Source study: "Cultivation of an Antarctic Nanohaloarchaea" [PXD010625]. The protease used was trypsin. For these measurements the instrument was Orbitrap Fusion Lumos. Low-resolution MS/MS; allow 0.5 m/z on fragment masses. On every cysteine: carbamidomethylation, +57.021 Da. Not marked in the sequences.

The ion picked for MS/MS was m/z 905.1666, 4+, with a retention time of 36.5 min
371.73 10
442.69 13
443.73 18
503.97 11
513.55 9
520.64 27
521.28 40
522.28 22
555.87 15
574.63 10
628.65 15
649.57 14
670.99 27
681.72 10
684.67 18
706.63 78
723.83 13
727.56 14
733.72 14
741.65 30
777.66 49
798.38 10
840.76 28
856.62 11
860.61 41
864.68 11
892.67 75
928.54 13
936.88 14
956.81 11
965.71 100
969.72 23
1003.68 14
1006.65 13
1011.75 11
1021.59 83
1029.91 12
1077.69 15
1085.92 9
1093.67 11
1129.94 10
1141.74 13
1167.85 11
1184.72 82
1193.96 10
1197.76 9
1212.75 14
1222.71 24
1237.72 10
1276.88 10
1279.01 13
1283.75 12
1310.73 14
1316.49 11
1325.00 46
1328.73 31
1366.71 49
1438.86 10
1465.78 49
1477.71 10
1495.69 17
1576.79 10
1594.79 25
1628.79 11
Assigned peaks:
| m/z | ion |
|---|---|
| 520.64 | y4 |
| 649.57 | y5 |
| 706.63 | y6 |
| 741.65 | b8 |
| 777.66 | y7 |
| 840.76 | b9 |
| 892.67 | y8 |
| 969.72 | b10 |
| 1003.68 | y9-H2O |
| 1011.75 | y18++ |
| 1021.59 | y9 |
| 1184.72 | y10 |
| 1212.75 | y22++ |
| 1276.88 | y24++ |
| 1283.75 | y11 |
| 1316.49 | y25-H2O++ |
| 1325.00 | y25++ or a15 |
Peptide call: ALDAALDAVEPGATGEDVHAAACEVYEDAGEPTFR, high, 90%
Mods: only the fixed ones; Elemental formula: C154H233N41O58S; Calculated mass: 3616.6264 Da; Intensity explained: 42%; Bond coverage: 14 of 34; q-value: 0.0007; Measured neutral mass: 3616.637 Da